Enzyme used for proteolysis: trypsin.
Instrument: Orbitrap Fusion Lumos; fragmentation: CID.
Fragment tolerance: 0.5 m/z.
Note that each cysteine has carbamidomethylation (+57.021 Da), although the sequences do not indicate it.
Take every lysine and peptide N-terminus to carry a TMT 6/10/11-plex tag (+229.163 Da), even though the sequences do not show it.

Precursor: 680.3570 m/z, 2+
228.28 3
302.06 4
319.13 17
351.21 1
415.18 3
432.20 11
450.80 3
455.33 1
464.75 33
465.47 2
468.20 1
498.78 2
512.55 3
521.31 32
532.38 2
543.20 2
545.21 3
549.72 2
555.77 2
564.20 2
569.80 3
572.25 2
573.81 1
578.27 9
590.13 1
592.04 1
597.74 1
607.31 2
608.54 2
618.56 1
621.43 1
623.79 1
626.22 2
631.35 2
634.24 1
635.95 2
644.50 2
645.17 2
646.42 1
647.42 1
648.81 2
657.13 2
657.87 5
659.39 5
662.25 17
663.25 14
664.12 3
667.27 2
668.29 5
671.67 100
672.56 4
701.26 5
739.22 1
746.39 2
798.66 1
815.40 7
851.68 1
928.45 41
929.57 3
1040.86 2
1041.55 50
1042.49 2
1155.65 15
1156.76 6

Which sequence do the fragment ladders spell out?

Precursor: m/z 680.3570; charge: 2+; neutral mass: 1358.699 Da.

y series (read from the C-terminus; start 19.018, water plus a proton):
y2 319.13: +300.11 = a gap consistent with H + Y, or N + W
y3 432.20: +113.07 = L/I
y4 545.21: +113.01 = L/I
y5 659.39: +114.18 = N
The gap from the last y ion to the whole peptide (MH+) is 700.32, which corresponds to a gap consistent with K(+229.16) + N, after taking off the terminal +229.16

The b series goes from the N-terminus, and its starting value is a proton (1.007):
b? 572.25: +571.24 = a gap consistent with R + W, after taking off the terminal +229.16
b? 701.26: +129.01 = E
b? 815.40: +114.14 = N
b? 928.45: +113.05 = L/I
b? 1041.55: +113.10 = L/I
b? 1155.65: +114.10 = N
From the last b ion up to MH+ less water: 186.05 = W

Together the steps give [571.24 Da]ENLLNW, with each open stretch written as its mass. L is written for L/I.

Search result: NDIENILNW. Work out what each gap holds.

571.24 = [TMT6plex]-NDI (calculated 571.317)
Whole peptide: calculated 1358.703 Da, measured 1358.699.

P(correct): 0.99
Ion assignments: y2-NH3 = 302.06; y2 = 319.13; y3-NH3 = 415.18; y3 = 432.20; y4 = 545.21; b3 = 572.25; y5 = 659.39; prec-H2O++ = 671.67; b4 = 701.26; b5 = 815.40; b6 = 928.45; b6 isotope = 929.57; b7 = 1041.55; b7 isotope = 1042.49; b8 = 1155.65; b8 isotope = 1156.76